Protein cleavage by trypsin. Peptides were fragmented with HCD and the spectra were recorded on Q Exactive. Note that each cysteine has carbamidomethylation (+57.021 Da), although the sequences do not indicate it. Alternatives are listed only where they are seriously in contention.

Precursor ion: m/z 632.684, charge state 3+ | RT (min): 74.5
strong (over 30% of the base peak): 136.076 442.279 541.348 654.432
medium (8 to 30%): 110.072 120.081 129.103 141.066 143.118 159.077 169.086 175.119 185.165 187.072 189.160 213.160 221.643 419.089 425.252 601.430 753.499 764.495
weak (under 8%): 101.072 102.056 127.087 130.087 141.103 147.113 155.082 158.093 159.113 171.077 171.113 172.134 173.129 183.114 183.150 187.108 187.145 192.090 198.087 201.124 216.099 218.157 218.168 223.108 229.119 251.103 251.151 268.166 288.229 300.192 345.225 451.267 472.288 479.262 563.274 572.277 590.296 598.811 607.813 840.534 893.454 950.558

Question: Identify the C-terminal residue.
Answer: Arginine, written R.

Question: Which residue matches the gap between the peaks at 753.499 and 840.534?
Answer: Peak-to-peak difference 87.035; matches serine (S), residue mass 87.032.

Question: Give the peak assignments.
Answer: y4 = 442.279, Imm-Y = 136.076, y6 = 654.432, y5 = 541.348, Imm-H = 110.072, y4^2 = 221.643, y1 = 175.119, y4-NH3 = 425.252, int VL-CO = 185.165, int GL-CO = 143.118, y7 = 753.499, int VL = 213.160, b2 = 229.119, int SV-CO = 159.113, a2 = 201.124, int SV = 187.108, int YS-CO = 223.108, y3 = 345.225, int YS = 251.103, y8 = 840.534, int PG = 155.082, int GL = 171.113, int PGL = 268.166, b4 = 479.262, b9^2 = 572.277, y1-NH3 = 158.093, a4 = 451.267, b9-H2O^2 = 563.274, int LH = 251.151, int SVL = 300.192, b7 = 893.454, int PG-CO = 127.087

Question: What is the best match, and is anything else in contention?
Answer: IDLHK[GG]GDYSVLVPGLR, 0.99

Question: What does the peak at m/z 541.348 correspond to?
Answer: At m/z 541.348: y5, corresponding to the last 5 residues (VPGLR), charge 1+.

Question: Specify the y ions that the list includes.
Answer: y1, y3, y4, y5, y6, y7 and y8.

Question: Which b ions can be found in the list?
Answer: b2, b4, b7 and b9.

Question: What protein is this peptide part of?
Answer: Prolow-density lipoprotein receptor-related protein 1 (LRP1, Q07954), residues 1282 to 1297.